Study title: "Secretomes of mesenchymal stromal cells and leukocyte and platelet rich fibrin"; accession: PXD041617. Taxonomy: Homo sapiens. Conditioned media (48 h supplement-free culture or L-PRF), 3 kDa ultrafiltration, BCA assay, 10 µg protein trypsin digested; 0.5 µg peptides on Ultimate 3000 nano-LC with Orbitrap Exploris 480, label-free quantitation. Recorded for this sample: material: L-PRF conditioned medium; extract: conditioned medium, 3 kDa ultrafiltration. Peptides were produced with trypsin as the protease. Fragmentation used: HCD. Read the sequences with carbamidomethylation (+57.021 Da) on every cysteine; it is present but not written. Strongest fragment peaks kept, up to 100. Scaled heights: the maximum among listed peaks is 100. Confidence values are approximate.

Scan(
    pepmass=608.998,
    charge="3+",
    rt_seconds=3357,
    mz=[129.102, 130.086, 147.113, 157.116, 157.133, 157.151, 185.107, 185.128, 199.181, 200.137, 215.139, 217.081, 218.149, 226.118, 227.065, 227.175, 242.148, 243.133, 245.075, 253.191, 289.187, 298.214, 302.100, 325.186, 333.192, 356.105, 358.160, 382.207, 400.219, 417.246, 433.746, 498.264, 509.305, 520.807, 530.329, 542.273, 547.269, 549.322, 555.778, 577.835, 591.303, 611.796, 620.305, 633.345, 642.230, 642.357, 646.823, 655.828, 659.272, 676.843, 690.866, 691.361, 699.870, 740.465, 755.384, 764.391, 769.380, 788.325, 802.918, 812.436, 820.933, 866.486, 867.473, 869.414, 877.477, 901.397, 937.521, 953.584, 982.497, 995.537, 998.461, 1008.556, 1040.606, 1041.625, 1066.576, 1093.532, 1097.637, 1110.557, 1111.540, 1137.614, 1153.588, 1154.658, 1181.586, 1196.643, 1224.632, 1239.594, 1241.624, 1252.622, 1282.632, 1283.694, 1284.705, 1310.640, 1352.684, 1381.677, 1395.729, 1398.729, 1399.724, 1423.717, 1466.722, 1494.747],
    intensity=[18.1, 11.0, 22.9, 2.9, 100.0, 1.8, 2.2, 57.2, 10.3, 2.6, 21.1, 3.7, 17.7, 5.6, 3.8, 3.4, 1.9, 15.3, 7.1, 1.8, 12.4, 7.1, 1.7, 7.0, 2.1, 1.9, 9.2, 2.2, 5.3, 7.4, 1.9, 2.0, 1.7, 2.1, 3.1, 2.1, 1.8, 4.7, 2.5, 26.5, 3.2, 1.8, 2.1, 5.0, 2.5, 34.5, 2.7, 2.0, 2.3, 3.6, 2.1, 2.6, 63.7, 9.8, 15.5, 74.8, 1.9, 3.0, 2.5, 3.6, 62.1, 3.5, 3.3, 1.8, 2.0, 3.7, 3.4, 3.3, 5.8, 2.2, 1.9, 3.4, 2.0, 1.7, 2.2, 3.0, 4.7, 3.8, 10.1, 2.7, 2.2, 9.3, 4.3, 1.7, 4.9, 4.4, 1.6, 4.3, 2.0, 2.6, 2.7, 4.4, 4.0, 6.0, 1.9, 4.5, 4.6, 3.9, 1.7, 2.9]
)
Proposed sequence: ALLEDEGGSGRPLLQAAK
Chance of being right: 99%
Modifications: none; Share of listed intensity explained: 80%; Bonds covered: 15 of 17; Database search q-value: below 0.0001; Organism: Homo sapiens
Ions assigned: 147.113 is y1; 218.149 is y2; 289.187 is y3; 417.246 is y4; 530.329 is y5; 740.465 is y7; 953.584 is y9; 1040.606 is y10; 520.807 is y10++; 1097.637 is y11; 549.322 is y11++; 1154.658 is y12; 577.835 is y12++; 1283.694 is y13; 642.357 is y13++; 1398.729 is y14; 699.870 is y14++; 764.391 is y15++; 820.933 is y16++; 877.477 is y17++; 185.128 is b2; 298.214 is b3; 129.102 is y1-H2O; 130.086 is y1-NH3; 200.137 is y2-H2O; 400.219 is y4-NH3; 633.345 is y13-H2O++; 690.866 is y14-H2O++; 691.361 is y14-NH3++; 755.384 is y15-H2O++; 157.133 is a2; 199.181 is internal LL-CO; 215.139 is internal LE-CO; 217.081 is internal ED-CO; 227.065 is internal ED-H2O; 227.175 is internal LL; 242.148 is internal LQ; 243.133 is internal LE; 245.075 is internal ED; 302.100 is internal DEG; 358.160 is internal LED; 1284.705 is y13 M+1; 1399.724 is y14 M+1